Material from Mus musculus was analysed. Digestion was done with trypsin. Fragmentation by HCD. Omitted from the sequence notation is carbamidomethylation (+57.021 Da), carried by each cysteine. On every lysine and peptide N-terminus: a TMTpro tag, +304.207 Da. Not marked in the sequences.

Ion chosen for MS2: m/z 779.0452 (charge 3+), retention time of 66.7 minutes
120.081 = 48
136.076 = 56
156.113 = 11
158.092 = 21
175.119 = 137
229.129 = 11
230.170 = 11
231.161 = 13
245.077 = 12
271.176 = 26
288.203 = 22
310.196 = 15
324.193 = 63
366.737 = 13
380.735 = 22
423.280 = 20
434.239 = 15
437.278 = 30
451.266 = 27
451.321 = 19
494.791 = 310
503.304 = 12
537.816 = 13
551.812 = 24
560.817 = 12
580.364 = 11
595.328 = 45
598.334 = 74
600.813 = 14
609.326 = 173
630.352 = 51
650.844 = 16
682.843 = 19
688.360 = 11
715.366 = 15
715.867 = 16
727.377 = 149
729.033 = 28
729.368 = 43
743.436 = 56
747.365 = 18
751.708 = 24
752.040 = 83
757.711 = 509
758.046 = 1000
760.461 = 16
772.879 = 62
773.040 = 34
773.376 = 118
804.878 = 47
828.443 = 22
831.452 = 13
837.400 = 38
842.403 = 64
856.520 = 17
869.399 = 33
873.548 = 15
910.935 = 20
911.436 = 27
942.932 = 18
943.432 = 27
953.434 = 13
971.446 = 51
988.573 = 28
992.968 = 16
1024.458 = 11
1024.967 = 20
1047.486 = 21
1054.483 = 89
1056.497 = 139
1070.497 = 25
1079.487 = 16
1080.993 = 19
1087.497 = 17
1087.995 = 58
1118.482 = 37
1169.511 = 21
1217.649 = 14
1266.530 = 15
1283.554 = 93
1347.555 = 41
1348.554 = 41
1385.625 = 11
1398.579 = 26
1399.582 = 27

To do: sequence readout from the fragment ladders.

The precursor has m/z 779.0452 and charge 3+, which gives a neutral mass of 2334.114 Da.

Series: y; read from: C-terminus; start: water plus a proton (19.018):
y1 175.119: +156.101 = R
y2 288.203: +113.084 = L/I
y3 451.266: +163.063 = Y
y4 598.334: +147.068 = F
y5 727.377: +129.043 = E
y6 842.403: +115.026 = D
y7 971.446: +129.043 = E
y8 1118.482: +147.036 = M(+15.99)
y10 1347.555: +229.073 = maybe D + N; order not shown
From the final y ion to the whole peptide (MH+): 987.57 = an unassigned stretch

b-ion series, N-terminus onward, starting at 1.007 (a proton):
b 760.461: +759.454 = an unassigned stretch
b 873.548: +113.087 = L/I
b 988.573: +115.025 = D
b 1217.649: +229.076 = maybe D + N; order not shown

From these steps alone: <759.454>LD<229.076>M[Oxidation]EDEFYLR. Leu and Ile weigh the same, so both are written L.

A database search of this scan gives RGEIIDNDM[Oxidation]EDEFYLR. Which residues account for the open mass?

759.454 = [TMTpro]-RGEI (calculated 759.456)
229.076 = ND (calculated 229.070)
Calculated mass 2334.112 Da; observed 2334.114 Da.

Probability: 0.99
Fragment matches: 175.119 -> y_1 | 288.203 -> y_2 | 451.266 -> y_3 | 598.334 -> y_4 | 727.377 -> y_5 | 842.403 -> y_6 | 971.446 -> y_7 | 1118.482 -> y_8 | 1347.555 -> y_10 | 231.161 -> b_1²⁺ | 324.193 -> b_3²⁺ | 760.461 -> b_4 | 380.735 -> b_4²⁺ | 873.548 -> b_5 | 437.278 -> b_5²⁺ | 988.573 -> b_6 | 494.791 -> b_6²⁺ | 551.812 -> b_7²⁺ | 1217.649 -> b_8 | 609.326 -> b_8²⁺ | 682.843 -> b_9²⁺ | 747.365 -> b_10²⁺ | 804.878 -> b_11²⁺ | 869.399 -> b_12²⁺ | 942.932 -> b_13²⁺ | 1024.458 -> b_14²⁺ | 158.092 -> y_1-NH3 | 271.176 -> y_2-NH3 | 434.239 -> y_3-NH3 | 953.434 -> y_7-H2O | 1054.483 -> y_8-CH4SO | 1169.511 -> y_9-CH4SO | 1283.554 -> y_10-CH4SO | 1398.579 -> y_11-CH4SO | 630.352 -> b_3-NH3 | 743.436 -> b_4-NH3 | 856.520 -> b_5-NH3 | 600.813 -> b_8-NH3²⁺ | 757.711 -> prec-CH4SO³⁺ | 773.040 -> prec-H2O³⁺ | 773.376 -> prec-NH3³⁺ | 245.077 -> internal ED | 120.081 -> imm(F) | 136.076 -> imm(Y) | 758.046 -> prec-CH4SO³⁺+i | 943.432 -> b_13²⁺+i | 1024.967 -> b_14²⁺+i | 1348.554 -> y_10+i | 1399.582 -> y_11-CH4SO+i